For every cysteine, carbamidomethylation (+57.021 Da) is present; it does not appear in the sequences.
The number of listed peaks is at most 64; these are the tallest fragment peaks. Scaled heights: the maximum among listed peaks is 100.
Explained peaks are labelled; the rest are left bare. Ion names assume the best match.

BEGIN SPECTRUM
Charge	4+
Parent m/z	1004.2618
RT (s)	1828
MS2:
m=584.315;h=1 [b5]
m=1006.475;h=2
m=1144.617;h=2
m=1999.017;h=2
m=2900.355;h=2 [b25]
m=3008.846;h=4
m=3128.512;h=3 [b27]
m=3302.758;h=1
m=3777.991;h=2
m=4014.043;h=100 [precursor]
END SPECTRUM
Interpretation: SFVHLEPMSHELPCGHTQTVQAHYILN[+0.9840]GGTLLGLKK
Assignment confidence: very low

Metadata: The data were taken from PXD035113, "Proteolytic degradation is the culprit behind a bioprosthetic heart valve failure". In terms of species, the sample is from Homo sapiens. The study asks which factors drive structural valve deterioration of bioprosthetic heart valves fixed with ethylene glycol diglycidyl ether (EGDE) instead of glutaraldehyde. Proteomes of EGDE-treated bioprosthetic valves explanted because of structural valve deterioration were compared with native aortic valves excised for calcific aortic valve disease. The digesting enzyme was trypsin. The experiment used maXis as its mass spectrometer.